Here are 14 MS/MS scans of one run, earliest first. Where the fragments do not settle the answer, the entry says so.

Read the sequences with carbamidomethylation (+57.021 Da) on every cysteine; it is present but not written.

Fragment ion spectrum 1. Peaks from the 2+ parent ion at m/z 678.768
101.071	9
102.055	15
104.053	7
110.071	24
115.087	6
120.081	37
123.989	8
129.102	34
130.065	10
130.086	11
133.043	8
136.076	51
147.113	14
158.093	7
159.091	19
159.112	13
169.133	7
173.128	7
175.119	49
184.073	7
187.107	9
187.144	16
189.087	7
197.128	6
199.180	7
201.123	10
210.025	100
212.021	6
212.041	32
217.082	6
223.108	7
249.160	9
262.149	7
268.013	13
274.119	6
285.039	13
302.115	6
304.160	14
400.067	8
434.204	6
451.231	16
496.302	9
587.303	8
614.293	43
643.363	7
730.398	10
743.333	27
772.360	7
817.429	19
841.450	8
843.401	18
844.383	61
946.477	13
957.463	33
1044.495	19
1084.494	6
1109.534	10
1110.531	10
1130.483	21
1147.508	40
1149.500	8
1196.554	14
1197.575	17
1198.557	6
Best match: no peptide assigned

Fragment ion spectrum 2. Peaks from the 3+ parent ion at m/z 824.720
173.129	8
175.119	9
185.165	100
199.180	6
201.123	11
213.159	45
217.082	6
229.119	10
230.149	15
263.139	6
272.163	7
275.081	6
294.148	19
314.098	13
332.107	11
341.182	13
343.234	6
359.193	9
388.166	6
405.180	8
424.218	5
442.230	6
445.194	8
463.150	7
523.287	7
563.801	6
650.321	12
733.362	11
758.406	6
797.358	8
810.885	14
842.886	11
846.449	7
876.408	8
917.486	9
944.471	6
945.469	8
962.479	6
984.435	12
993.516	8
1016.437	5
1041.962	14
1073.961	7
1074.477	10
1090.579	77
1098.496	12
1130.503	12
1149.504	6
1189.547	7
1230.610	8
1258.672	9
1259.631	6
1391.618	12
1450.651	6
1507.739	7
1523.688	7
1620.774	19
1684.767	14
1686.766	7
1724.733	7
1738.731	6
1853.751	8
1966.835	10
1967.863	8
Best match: VIIDSEMPLTDREYCNLEM[Oxidation]K [strong, 90%]
Peaks accounted for:
185.165 a2
213.159 b2
294.148 y2
1620.774 y13-CH4SO
230.149 y2-CH4SO
1041.962 y17-CH4SO 2+
1684.767 y13
810.885 y13-CH4SO 2+
314.098 internal-DSE-H2O
650.321 y5
1098.496 y18-CH4SO 2+
1130.503 y18 2+
842.886 y13 2+
332.107 internal-DSE
359.193 y3-CH4SO
405.180 y3-H2O
445.194 internal-IDSE
1073.961 y17 2+
463.150 internal-DSEM
388.166 internal-CNL
1016.437 y16 2+

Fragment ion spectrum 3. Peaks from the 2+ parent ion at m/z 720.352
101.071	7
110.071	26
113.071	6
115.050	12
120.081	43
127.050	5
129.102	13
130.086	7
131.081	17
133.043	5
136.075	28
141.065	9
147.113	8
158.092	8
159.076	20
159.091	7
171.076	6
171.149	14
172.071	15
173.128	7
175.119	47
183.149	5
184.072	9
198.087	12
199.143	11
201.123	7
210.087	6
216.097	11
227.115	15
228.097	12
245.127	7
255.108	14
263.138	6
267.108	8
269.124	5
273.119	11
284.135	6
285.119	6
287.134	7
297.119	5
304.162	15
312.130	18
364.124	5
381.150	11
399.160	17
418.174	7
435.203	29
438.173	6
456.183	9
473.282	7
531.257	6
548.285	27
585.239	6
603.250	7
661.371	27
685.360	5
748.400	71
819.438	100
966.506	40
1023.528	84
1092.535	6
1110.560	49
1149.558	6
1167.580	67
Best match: unknown

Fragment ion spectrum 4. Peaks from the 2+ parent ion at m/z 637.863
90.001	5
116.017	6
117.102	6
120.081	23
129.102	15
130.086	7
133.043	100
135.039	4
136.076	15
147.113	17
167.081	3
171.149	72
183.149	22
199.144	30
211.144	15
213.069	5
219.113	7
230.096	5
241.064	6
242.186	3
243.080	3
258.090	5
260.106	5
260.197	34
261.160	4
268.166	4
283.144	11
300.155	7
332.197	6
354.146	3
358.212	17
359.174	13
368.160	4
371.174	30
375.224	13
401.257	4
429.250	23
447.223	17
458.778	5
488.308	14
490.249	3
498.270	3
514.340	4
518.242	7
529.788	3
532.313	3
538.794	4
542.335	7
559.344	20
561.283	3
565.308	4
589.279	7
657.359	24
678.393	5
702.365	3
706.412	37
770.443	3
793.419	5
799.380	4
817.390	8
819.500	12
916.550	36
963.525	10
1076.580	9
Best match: no reliable match
A peptide near this m/z would explain some peaks: FYGLDLYGGLR [z=2] - b3 368.160, y5 565.308, y6 678.393, y7 793.419, y9 963.525

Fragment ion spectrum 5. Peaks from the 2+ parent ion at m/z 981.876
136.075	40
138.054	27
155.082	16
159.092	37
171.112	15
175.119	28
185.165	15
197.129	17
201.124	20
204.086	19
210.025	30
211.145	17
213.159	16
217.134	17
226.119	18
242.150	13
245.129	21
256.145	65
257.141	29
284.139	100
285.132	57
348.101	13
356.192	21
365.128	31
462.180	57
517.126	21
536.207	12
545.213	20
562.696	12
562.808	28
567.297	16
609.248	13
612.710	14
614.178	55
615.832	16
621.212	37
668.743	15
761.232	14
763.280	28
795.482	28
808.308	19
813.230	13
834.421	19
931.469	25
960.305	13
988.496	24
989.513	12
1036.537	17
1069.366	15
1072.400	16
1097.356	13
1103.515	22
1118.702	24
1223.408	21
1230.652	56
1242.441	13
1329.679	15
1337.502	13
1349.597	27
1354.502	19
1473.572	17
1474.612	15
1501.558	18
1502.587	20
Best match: unknown

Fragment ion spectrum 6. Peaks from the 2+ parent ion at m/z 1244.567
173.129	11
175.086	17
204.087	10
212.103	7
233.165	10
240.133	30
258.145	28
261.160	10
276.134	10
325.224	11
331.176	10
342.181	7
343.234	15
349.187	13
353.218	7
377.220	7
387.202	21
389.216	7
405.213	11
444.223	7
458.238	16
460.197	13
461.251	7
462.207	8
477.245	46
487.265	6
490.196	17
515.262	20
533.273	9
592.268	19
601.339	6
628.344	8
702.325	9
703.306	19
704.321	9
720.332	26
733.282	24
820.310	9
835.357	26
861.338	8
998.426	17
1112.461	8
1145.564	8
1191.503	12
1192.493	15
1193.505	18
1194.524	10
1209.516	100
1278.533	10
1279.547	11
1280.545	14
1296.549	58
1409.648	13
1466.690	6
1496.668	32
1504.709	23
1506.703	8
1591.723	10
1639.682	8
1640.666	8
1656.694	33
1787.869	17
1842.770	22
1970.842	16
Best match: no confident match

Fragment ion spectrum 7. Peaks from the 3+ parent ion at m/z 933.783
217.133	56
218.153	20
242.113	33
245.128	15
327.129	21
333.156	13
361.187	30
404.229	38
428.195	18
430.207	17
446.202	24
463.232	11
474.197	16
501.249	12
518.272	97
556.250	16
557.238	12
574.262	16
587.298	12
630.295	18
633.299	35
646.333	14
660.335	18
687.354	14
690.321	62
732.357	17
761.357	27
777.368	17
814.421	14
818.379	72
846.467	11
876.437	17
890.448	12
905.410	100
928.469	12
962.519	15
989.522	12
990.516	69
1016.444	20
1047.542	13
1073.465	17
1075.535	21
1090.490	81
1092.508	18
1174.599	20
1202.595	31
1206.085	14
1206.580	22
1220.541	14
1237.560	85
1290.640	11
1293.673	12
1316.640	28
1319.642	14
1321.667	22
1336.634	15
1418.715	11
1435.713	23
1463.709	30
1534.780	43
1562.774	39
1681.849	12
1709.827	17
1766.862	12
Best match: SGPFGQIFRPDNFVFGQSGAGNNWAK selected as M+1 [strong, 90%]
Peaks accounted for:
518.272 y4
990.516 b9
1534.780 a14
1562.774 b14
404.229 y3
242.113 b3
1202.595 b11
1463.709 b13
361.187 internal-NFV
1316.640 b12
446.202 b5
1435.713 a13
327.129 internal-PDN
1174.599 a11
218.153 y2
428.195 b5-H2O
430.207 internal-PFGQ
732.357 b13 2+
474.197 internal-PDNF
556.250 b6-H2O
574.262 b6
962.519 a9
333.156 internal-FGQ
1766.862 b16
557.238 b6-NH3
501.249 y4-NH3

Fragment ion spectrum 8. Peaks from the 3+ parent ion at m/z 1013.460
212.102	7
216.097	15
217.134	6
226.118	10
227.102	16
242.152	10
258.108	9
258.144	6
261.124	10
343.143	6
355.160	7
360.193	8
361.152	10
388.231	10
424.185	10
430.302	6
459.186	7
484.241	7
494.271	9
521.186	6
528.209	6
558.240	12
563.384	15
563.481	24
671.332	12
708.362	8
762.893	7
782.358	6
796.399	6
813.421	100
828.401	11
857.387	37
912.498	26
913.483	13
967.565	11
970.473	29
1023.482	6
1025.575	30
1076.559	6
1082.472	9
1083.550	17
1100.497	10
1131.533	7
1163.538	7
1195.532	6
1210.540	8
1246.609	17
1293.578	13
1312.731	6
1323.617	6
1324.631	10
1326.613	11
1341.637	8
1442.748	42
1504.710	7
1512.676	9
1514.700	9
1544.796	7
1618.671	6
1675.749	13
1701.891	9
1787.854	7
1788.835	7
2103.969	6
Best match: MTQCYFEGGYQETPVYLLGELGCGHK selected as M+1 [strong, 90%]
Peaks accounted for:
1442.748 y13
857.387 y8
970.473 y9
1246.609 y11
1083.550 y10
558.240 y5
671.332 y6
828.401 y15-NH3 2+
361.152 b3
360.193 internal-PVY
343.143 b3-H2O
782.358 y7-H2O
521.186 b4

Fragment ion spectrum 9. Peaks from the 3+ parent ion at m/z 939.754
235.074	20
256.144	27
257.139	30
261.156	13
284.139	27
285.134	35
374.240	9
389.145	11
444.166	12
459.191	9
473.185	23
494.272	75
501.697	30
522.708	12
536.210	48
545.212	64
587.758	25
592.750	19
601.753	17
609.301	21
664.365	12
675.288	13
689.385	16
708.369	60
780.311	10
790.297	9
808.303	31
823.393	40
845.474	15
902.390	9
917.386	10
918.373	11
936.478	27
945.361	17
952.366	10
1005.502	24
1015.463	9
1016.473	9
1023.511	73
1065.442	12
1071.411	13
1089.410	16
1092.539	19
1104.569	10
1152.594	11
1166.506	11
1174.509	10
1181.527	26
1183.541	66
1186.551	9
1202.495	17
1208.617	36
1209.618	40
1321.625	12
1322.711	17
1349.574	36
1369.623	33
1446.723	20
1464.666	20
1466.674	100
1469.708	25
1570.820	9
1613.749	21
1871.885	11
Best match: no peptide assigned

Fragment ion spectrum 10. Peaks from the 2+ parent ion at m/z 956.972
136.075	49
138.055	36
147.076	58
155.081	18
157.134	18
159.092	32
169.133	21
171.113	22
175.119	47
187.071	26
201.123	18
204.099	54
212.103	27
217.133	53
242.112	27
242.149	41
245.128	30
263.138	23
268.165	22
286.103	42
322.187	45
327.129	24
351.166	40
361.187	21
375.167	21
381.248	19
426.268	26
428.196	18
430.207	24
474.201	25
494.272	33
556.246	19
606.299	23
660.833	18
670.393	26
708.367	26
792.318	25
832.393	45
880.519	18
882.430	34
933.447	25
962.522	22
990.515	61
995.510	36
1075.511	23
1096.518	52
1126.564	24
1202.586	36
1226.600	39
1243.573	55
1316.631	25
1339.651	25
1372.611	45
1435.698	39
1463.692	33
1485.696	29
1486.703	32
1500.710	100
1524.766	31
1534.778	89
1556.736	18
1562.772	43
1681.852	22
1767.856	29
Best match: none found

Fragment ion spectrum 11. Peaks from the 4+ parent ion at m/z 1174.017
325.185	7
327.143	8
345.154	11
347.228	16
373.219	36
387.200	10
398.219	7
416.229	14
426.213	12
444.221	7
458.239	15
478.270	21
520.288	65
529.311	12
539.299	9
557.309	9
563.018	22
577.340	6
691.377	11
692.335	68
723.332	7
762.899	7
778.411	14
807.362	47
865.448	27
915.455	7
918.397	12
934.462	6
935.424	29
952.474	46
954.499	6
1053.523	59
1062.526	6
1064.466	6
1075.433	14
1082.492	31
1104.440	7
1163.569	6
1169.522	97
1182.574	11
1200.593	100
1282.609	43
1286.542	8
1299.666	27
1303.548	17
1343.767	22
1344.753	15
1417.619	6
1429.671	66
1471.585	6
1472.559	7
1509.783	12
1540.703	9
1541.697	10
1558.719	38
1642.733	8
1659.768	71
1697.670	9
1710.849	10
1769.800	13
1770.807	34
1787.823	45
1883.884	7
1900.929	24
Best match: no reliable match

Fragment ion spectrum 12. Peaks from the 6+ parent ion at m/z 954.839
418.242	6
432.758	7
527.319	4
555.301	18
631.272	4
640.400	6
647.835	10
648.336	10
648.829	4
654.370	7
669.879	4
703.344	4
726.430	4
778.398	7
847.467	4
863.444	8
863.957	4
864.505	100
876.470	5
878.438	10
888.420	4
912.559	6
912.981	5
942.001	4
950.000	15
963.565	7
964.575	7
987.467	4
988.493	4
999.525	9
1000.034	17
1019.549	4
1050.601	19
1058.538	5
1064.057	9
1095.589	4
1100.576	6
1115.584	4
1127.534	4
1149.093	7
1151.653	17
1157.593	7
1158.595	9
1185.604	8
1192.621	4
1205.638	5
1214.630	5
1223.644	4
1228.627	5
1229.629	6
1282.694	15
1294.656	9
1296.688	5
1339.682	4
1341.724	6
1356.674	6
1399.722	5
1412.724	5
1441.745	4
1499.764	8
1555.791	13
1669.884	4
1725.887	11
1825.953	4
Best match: no peptide assigned

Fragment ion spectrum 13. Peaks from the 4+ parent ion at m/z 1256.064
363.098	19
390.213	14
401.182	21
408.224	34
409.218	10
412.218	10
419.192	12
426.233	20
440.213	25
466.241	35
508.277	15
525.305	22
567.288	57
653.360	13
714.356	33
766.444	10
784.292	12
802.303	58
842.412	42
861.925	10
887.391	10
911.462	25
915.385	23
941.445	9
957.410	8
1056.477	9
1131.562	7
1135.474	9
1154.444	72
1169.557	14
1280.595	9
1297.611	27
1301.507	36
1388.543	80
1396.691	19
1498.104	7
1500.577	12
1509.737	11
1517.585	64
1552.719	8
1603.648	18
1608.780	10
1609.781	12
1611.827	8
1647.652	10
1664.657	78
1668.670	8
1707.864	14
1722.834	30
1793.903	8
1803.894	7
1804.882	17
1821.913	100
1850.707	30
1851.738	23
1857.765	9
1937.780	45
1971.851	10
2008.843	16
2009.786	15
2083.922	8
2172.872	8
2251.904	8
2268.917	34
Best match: not identified

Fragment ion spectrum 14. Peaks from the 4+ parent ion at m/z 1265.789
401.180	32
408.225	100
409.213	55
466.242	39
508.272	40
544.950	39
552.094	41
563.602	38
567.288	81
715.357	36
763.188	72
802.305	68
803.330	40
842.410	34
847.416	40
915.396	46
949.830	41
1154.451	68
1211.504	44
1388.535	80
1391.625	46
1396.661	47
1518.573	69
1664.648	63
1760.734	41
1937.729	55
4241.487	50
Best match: none found

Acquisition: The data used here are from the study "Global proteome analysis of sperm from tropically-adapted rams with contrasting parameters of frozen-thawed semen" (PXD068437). Source species: Ovis aries. Conditions of this sample: strain: hair sheep. Protease: trypsin. MS/MS acquired on Q Exactive Plus.